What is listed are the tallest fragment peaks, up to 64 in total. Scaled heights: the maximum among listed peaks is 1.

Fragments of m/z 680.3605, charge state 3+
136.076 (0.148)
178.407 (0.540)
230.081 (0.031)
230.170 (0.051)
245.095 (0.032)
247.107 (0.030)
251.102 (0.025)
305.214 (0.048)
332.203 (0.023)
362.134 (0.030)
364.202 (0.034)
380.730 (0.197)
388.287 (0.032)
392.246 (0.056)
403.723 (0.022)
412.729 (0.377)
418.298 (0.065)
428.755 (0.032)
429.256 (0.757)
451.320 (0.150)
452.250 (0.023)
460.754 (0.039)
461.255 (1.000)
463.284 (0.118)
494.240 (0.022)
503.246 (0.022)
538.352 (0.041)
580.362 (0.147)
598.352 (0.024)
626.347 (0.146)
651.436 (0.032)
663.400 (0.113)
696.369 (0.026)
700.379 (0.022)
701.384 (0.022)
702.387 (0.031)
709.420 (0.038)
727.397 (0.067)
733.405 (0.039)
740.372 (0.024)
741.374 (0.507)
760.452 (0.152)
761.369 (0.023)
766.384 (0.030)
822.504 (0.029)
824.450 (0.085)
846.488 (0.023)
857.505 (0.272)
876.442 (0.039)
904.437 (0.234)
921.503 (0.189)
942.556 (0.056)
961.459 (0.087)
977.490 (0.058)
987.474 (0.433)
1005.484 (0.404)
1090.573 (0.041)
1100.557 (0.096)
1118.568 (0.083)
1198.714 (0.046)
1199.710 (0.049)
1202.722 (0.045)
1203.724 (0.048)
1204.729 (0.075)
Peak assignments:
m/z 136.076: immonium Y
m/z 245.095: int. PM[Oxidation]
m/z 305.214: intact tag
m/z 332.203: y3-CH4SO²⁺
m/z 364.202: y3²⁺
m/z 380.730: y4-CH4SO²⁺
m/z 392.246: b1
m/z 403.723: y4-H2O²⁺
m/z 412.729: y4²⁺
m/z 429.256: y5-CH4SO²⁺
m/z 451.320: y1
m/z 452.250: y5-H2O²⁺
m/z 461.255: y5²⁺
m/z 463.284: b2
m/z 580.362: y2
m/z 598.352: a3
m/z 626.347: b3
m/z 663.400: y3-CH4SO
m/z 727.397: y3
m/z 741.374: b4
m/z 760.452: y4-CH4SO
m/z 824.450: y4
m/z 857.505: y5-CH4SO
m/z 876.442: a5
m/z 904.437: b5
m/z 921.503: y5
m/z 977.490: a6
m/z 987.474: b6-H2O
m/z 1005.484: b6
m/z 1090.573: a7
m/z 1100.557: b7-H2O
m/z 1118.568: b7
Peptide: [TMTpro]-SAYDYTIPPM[Oxidation]EK[TMTpro] 99%
Elemental formula: C80[13C]14H145N15[15N]4O28S; Calculated mass: 2038.0578 Da; Precursor mass error: +0.9 ppm; Cleavages seen: 11 of 11; Protein match: Deoxyuridine 5'-triphosphate nucleotidohydrolase, mitochondrial (DUT, P33316); Taxon: Homo sapiens

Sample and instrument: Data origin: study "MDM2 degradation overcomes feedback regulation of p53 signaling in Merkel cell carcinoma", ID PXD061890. The sample derives from Homo sapiens. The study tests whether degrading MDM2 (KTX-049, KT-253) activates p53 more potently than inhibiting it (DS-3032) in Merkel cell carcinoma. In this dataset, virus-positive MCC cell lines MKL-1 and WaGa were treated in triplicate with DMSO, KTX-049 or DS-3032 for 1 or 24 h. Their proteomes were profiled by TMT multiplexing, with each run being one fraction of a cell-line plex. The protease used was trypsin. Which instrument and fragmentation? Orbitrap Fusion Lumos and HCD.